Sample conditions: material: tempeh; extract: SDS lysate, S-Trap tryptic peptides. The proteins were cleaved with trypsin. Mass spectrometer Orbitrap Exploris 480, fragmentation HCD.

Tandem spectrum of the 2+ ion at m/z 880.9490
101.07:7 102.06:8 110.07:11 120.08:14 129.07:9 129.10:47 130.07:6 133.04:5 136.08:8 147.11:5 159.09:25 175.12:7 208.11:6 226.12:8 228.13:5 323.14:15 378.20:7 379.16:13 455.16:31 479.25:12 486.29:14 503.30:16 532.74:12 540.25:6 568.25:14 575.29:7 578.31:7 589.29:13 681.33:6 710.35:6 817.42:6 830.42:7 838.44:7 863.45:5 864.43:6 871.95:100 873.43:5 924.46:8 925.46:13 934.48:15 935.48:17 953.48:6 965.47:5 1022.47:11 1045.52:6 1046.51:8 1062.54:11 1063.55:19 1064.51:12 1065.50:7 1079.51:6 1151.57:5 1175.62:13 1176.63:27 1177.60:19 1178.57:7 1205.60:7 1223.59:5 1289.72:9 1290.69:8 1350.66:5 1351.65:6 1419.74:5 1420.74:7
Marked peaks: 129.10 [y1-H2O], 455.16 [b4-NH3], 1176.63 [y12 M+1], 1063.55 [y11 M+1], 935.48 [y10 M+1], 934.48 [y10], 323.14 [b3-H2O], 568.25 [b5-NH3], 1175.62 [y12], 479.25 [y5], 1062.54 [y11], 226.12 [b2], 1420.74 [y14 M+1], 378.20 [y4], 101.07 [a1], 578.31 [y6], 1045.52 [y11-NH3], 208.11 [b2-H2O], 681.33 [b6-NH3], 147.11 [y1], 1419.74 [y14]
Putative peptide: QPN(deam)MILQGDAIVTSSGK isolated at M+1, 70%; QPN(deam)MILQ(deam)GDAIVTSSGK, 20%
Precursor neutral mass: 1759.883 Da (M+1 peak)